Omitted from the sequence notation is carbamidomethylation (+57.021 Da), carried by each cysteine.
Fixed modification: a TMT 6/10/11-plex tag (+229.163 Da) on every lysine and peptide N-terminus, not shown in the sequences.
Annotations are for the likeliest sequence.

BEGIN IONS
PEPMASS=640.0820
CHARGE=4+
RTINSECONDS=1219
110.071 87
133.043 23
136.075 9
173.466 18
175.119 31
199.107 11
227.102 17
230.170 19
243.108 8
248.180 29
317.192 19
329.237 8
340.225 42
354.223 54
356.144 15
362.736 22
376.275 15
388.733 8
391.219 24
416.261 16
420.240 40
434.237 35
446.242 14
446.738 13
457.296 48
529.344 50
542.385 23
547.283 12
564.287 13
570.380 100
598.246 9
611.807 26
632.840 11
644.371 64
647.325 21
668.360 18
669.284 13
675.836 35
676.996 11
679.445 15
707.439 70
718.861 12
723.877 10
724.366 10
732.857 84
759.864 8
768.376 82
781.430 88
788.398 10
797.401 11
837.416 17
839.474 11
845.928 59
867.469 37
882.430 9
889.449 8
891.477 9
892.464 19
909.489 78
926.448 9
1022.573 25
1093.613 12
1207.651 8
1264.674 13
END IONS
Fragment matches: y1 +R (175.119); y3 +AA (317.192); y4 +V (416.261); y5 +L (529.344); y6 +D (644.371); y7 +H (781.430); y7^2 (391.219); y8 +Q (909.489); y9 +I (1022.573); y10 +A (1093.613); y11 +N (1207.651); y12 +G (1264.674); y12^2 (632.840); y13^2 +A (668.360); y15^2 +EE (797.401); y16^2 +P (845.928); y16^3 (564.287); b1 +V (329.237); b2 +Q (457.296); b3 +I (570.380); b4 +H (707.439); b4^2 (354.223); b5 +C (867.469); b5^2 (434.237); b7^2 +PE (547.283); b8^2 +E (611.807); b9^2 +A (647.325); b10^2 +G (675.836); b11^2 +N (732.857); b12^2 +A (768.376); b16^3 (676.996); y8-H2O (891.477); y8-NH3 (892.464); y8-H2O^2 (446.242); y8-NH3^2 (446.738); y14-H2O^2 (723.877); y14-NH3^2 (724.366); y15-H2O^2 (788.398); y16-NH3^2 (837.416); b12-NH3^2 (759.864); a3 (542.385); a4 (679.445); a5 (839.474); int. PE-CO (199.107); int. PE (227.102); int. AGN (243.108); int. PEE (356.144); int. PEEAGN (598.246); H immonium (110.071); C(cam) immonium (133.043); intact tag (230.170)
Possible peptides:
1. VQIHCPEEAGNAIQHDLVAAR 99%
Modifications: only the fixed ones | From protein: Tr-type G domain-containing protein (CTHT_0037850, G0S877) | Species: Chaetomium thermophilum | Observed mass: 2556.299 Da

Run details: Sample source (organism): Thermochaetoides thermophila. Recorded for this sample: strain: CGMCC 3.17990; material: mycelium; medium: CCM medium; time: 3 days growth; temperature: 30, 50 and 55 °C mixed in one TMT set; fraction: 14. Proteolysis was carried out with trypsin. Fragmentation was carried out by HCD, with Q Exactive Plus as the instrument.